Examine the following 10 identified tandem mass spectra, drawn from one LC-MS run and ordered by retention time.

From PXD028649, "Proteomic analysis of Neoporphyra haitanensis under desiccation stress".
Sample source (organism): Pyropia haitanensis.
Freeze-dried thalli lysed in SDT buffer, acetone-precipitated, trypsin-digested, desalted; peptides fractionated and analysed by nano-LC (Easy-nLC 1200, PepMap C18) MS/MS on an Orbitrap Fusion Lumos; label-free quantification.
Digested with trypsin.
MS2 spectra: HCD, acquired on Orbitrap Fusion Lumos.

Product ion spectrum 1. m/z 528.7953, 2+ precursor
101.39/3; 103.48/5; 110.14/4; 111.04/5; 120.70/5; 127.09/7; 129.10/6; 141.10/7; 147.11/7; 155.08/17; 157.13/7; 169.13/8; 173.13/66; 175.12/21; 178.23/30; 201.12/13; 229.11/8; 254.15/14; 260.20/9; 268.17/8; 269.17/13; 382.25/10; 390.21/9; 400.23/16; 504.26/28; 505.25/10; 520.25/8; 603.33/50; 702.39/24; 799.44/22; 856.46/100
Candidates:
  TVGPVVNSQR (0.99)
Calculated monoisotopic mass: 1055.5724 Da
Bond coverage: 7 of 9
Annotation: int GP-CO (127.09), int GP (155.08), a2 (173.13), y1 (175.12), b2 (201.12), int VGP (254.15), y3 (390.21), y7(2+) (400.23), y4 (504.26), y5 (603.33), y6 (702.39), y7 (799.44), y8 (856.46)

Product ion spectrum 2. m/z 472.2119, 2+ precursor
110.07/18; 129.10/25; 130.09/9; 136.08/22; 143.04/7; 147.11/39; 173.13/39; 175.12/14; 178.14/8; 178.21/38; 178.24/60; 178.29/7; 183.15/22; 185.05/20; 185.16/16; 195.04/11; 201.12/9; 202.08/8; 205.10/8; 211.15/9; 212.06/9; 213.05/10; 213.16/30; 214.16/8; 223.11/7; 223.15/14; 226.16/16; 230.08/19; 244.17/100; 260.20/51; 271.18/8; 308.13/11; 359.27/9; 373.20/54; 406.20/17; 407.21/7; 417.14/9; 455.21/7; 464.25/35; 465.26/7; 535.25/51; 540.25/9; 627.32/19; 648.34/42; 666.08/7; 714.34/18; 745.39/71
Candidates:
  DNSYGYPK (0.99)
Calculated monoisotopic mass: 942.4083 Da
Bond coverage: 5 of 7
Annotation: y1-H2O (129.10), y1-NH3 (130.09), immonium Y (136.08), y1 (147.11), a2 (202.08), b2-H2O (212.06), b2-NH3 (213.05), y2-H2O (226.16), b2 (230.08), y2 (244.17), y4 (464.25), y5 (627.32), y6 (714.34)

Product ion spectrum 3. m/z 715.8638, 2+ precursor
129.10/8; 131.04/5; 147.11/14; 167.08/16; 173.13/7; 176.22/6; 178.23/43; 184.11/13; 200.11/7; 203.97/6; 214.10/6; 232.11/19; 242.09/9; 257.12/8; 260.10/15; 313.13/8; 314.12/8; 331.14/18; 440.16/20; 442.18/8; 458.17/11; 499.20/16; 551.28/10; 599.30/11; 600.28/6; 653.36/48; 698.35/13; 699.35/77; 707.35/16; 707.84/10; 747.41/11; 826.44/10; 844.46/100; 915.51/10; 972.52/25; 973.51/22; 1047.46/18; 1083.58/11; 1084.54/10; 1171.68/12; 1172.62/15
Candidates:
  QMAQGAPPVSSMVK (0.99)
Calculated monoisotopic mass: 1429.7058 Da
Bond coverage: 8 of 13
Annotation: y1-H2O (129.10), y1 (147.11), int AQ (200.11), a2 (232.11), b2-H2O (242.09), int AQG (257.12), b2 (260.10), b3-H2O (313.13), b3-NH3 (314.12), b3 (331.14), b4-NH3 (442.18), b5-NH3 (499.20), y5 (551.28), precursor-NH3(2+) (707.35), y7 (747.41), y8-H2O (826.44), y8 (844.46), y9 (915.51), y10 (972.52)

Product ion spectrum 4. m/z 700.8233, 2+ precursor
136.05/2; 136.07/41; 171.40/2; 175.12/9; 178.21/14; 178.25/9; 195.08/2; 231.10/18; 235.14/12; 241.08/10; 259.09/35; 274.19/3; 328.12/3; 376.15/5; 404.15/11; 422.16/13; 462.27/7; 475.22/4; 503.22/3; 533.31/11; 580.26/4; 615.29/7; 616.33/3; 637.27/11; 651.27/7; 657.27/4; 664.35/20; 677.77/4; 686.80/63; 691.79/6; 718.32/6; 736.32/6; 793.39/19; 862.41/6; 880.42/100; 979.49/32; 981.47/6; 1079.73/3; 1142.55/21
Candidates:
  EEYVSEMASTVR (0.99)
Calculated monoisotopic mass: 1399.6289 Da
Bond coverage: 9 of 11
Annotation: immonium Y (136.07), y1 (175.12), a2 (231.10), b2-H2O (241.08), b2 (259.09), y2 (274.19), b3-H2O (404.15), b3 (422.16), y4 (462.27), b4-H2O (503.22), y5 (533.31), y6 (664.35), y7 (793.39), y8-H2O (862.41), y8 (880.42), y9 (979.49), y10 (1142.55)

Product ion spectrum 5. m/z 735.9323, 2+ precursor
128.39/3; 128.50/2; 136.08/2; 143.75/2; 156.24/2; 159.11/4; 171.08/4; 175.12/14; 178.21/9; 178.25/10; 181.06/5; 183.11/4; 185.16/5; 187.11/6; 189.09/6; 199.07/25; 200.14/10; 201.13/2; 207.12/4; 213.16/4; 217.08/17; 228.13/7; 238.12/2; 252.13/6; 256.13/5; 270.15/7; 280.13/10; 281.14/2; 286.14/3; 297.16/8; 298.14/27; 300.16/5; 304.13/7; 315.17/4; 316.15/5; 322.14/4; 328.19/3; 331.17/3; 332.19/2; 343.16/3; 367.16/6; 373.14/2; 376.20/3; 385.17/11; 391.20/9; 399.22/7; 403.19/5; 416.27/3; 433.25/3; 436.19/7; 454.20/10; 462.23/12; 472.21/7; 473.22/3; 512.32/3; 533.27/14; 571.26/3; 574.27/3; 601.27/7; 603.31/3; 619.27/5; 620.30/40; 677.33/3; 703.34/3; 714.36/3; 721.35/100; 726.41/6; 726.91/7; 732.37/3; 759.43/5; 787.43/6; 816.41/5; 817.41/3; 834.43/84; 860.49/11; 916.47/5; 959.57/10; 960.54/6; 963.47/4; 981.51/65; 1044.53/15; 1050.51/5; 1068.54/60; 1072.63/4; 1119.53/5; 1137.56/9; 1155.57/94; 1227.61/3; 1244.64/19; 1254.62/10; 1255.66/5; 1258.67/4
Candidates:
  IVDALVTGGVLTAGGK (0.90)
Calculated monoisotopic mass: 1469.8453 Da
Bond coverage: 7 of 15
Annotation: a2 (185.16), y2-NH3 (187.11), b2 (213.16), y4-NH3 (315.17), b3 (328.19), y4 (332.19), b4 (399.22), y5 (433.25), y9 (759.43), y10 (860.49), y12 (1072.63)

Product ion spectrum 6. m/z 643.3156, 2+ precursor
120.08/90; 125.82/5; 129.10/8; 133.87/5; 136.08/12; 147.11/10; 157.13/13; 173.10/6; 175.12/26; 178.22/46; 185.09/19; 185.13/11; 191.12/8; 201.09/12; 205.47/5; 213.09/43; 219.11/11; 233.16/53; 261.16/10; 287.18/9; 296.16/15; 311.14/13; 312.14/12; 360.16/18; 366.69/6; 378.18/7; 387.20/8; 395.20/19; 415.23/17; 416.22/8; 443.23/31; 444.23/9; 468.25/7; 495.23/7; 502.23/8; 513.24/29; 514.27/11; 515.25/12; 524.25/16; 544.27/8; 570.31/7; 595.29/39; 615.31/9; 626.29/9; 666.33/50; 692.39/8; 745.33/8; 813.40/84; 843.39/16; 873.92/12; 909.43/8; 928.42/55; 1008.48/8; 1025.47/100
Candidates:
  LFPDFAAEGYR (0.99)
Calculated monoisotopic mass: 1284.6139 Da
Bond coverage: 8 of 10
Annotation: immonium F (120.08), immonium Y (136.08), int AE-CO (173.10), y1 (175.12), int PD-CO (185.09), int FA-CO (191.12), int AE (201.09), int PD (213.09), int FA (219.11), a2 (233.16), b2 (261.16), int FPD (360.16), y3 (395.20), int PDFAA (502.23), y9(2+) (513.24), y4 (524.25), y5 (595.29), y6 (666.33), y7 (813.40), y8 (928.42), y9 (1025.47)

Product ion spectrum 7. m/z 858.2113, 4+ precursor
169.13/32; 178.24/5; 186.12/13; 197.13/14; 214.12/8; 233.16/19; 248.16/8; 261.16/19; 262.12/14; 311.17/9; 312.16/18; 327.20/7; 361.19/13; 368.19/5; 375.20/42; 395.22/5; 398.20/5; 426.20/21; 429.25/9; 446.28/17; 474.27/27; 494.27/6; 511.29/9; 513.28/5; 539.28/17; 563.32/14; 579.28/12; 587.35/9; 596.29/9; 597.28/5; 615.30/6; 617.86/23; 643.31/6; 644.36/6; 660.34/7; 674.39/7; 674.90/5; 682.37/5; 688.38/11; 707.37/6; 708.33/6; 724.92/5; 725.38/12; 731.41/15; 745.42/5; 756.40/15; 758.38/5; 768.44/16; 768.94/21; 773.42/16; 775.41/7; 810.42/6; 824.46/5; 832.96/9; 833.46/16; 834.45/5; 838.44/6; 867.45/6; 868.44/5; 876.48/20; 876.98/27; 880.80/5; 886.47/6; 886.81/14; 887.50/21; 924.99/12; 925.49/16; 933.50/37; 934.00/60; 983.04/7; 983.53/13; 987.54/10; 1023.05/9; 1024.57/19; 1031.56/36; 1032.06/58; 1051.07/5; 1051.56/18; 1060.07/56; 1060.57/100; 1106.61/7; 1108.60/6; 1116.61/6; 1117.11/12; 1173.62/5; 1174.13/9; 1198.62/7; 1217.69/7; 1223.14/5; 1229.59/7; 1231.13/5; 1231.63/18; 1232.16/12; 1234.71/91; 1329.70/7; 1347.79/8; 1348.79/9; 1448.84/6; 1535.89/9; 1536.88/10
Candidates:
  IFNVLGEPVDNLGPVNSESTLPIHRPAPAFTK (0.99)
Calculated monoisotopic mass: 3428.8092 Da
Bond coverage: 24 of 31
Annotation: int PV-CO (169.13), int NV-CO (186.12), int PV (197.13), int NV (214.12), a2 (233.16), y2 (248.16), b2 (261.16), int FN (262.12), int PVN (311.17), int PVD (312.16), int NVL (327.20), int FNV (361.19), int GPVN (368.19), b3 (375.20), y3 (395.22), int PVNS (398.20), int PVDN (426.20), a4 (446.28), b4 (474.27), int PVDNL (539.28), y5 (563.32), b5 (587.35), y11(2+) (617.86), y12(2+) (674.39), y13(2+) (724.92), y7 (731.41), b7-NH3 (756.40), y14(2+) (768.44), y14(2+) 13C (768.94), b7 (773.42), y15-NH3(2+) (824.46), y15(2+) (832.96), y15(2+) 13C (833.46), y16(2+) (876.48), y16(2+) 13C (876.98), y25(3+) (886.47), y8 (887.50), y17-NH3(2+) (924.99), y17-NH3(2+) 13C (925.49), y17(2+) (933.50), y17(2+) 13C (934.00), y18(2+) (983.04), y19-NH3(2+) (1023.05), y9 (1024.57), y19(2+) (1031.56), y19(2+) 13C (1032.06), y20-H2O(2+) (1051.07), y20-NH3(2+) (1051.56), y20(2+) (1060.07), y20(2+) 13C (1060.57), y21(2+) (1116.61), y21(2+) 13C (1117.11), y22(2+) (1173.62), y22(2+) 13C (1174.13), b11 (1198.62), y11-NH3 (1217.69), y23(2+) (1231.13), y11 (1234.71), y12 (1347.79), y12 13C (1348.79), y13 (1448.84), y14 (1535.89)

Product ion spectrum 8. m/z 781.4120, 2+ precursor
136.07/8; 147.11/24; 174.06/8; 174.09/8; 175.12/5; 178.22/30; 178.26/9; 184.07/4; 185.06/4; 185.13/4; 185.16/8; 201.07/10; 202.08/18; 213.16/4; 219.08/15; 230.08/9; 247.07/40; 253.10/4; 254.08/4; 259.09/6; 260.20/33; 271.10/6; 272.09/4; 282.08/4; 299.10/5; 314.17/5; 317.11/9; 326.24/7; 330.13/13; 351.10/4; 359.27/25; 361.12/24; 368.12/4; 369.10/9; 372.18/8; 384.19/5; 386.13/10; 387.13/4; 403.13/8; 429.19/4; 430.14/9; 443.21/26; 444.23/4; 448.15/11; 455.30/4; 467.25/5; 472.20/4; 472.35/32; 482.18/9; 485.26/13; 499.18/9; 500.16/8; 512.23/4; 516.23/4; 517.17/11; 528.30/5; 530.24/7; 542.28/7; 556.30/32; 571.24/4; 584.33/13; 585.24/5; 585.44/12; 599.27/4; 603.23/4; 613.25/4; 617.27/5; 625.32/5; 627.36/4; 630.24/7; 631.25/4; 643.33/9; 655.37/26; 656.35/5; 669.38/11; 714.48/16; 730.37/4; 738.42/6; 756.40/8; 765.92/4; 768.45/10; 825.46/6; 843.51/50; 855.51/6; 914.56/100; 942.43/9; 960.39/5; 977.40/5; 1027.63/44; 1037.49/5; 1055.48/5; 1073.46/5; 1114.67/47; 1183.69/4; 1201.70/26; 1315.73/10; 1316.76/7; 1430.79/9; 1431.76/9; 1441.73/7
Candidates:
  MDNSSLAEEILVIK (0.99)
Calculated monoisotopic mass: 1560.8069 Da
Bond coverage: 13 of 13
Annotation: y1 (147.11), int NS-CO (174.09), int NS-H2O (184.07), int LA (185.13), int LV-CO (185.16), int NS (202.08), int LV (213.16), a2 (219.08), int DN (230.08), b2 (247.07), y2 (260.20), int DNS-H2O (299.10), int DNS (317.11), int ILV (326.24), int AEE (330.13), y3 (359.27), b3 (361.12), int EEI (372.18), b4-H2O (430.14), int LAEE (443.21), b4 (448.15), y4 (472.35), int EEIL (485.26), b5-H2O (517.17), y5 (585.44), y6 (714.48), y7 (843.51), y8 (914.56), b9 (977.40), y9 (1027.63), b10-NH3 (1073.46), y10 (1114.67), y11-H2O (1183.69), y11 (1201.70), y12 (1315.73), y13 (1430.79)

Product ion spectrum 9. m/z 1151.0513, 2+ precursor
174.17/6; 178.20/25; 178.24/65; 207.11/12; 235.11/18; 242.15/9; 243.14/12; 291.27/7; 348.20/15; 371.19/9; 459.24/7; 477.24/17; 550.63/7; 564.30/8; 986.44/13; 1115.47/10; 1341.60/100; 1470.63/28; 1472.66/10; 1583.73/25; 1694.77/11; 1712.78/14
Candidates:
  SFLELQLEPEEMYQNFQR (0.90)
Calculated monoisotopic mass: 2300.0783 Da
Bond coverage: 8 of 17
Annotation: a2 (207.11), b2 (235.11), int LQ (242.15), int LE (243.14), b3 (348.20), b4 (477.24), y4 (564.30), y7 (986.44), y10 (1341.60), y11 (1470.63), y12 (1583.73), y13-NH3 (1694.77)

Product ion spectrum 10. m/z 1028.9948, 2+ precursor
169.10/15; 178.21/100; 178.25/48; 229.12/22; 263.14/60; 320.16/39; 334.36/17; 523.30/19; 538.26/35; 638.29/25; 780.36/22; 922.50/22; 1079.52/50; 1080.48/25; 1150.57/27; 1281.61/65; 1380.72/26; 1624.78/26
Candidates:
  VYGLDEVMAGELLEFEDK (0.90)
Calculated monoisotopic mass: 2055.9711 Da
Bond coverage: 6 of 17
Annotation: int LD (229.12), b2 (263.14), b3 (320.16), y4 (538.26), y9 (1079.52), y10 (1150.57), y11 (1281.61)